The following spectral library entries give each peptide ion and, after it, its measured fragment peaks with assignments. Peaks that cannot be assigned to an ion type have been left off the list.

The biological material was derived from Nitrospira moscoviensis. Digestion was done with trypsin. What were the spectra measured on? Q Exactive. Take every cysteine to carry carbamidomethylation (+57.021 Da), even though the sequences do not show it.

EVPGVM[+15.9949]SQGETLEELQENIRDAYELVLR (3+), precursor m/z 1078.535
229.12 11 b2
254.15 60 int(VPG)
364.15 7 int(AYE)
401.18 53 int(PGVM[+15.9949])
500.36 12 y4
616.27 12 int(PGVM[+15.9949]SQ)
809.92 19 y13 2+
863.50 19 y7
866.46 19 y14 2+
931.00 17 y15 2+
995.51 31 y16 2+
1052.05 20 y17 2+
1102.59 33 y18 2+
1158.59 10 y19-NH3 2+
1167.09 13 y19 2+
1167.59 26 y19 2+ isotope
1195.61 100 y20 2+
1251.13 23 y21-NH3 2+
1259.63 22 y21 2+
1294.15 14 y22-H2O 2+
1303.16 79 y22 2+
1344.67 43 y23-CH4SO 2+
1376.67 14 y23 2+
Match probability: 0.99

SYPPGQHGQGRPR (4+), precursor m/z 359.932
101.07 8 Imm-Q
110.07 18 Imm-H
112.09 6 Imm-R-NH3
136.08 47 Imm-Y
155.08 7 int(PG)
158.09 6 y1-NH3
175.12 43 y1
223.11 100 a2
251.10 5 b2
255.14 7 y2-NH3
272.17 9 y2
283.14 5 int(PGQ)
335.69 9 y6 2+
363.86 31 y10 3+
395.71 8 y7-NH3 2+
404.22 15 y7 2+
459.73 9 y8-NH3 2+
468.25 9 y8 2+
488.24 9 y9-NH3 2+
496.76 33 y9 2+
536.77 11 y10-NH3 2+
545.28 56 y10 2+
653.34 7 y6-NH3
670.37 4 y6
Match probability: 0.99

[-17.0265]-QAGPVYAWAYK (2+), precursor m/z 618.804
129.10 27 y1-H2O
130.09 20 y1-NH3
136.08 36 Imm-Y
147.11 49 y1
155.08 42 a2
159.09 27 Imm-W
309.15 28 a4
310.17 42 y2
329.16 29 int(AWA)
337.15 19 b4
381.21 26 y3
408.22 100 a5
421.18 22 int(YAW)
436.22 24 b5
567.29 39 y4
638.32 19 y5
801.38 49 y6
Match probability: 0.99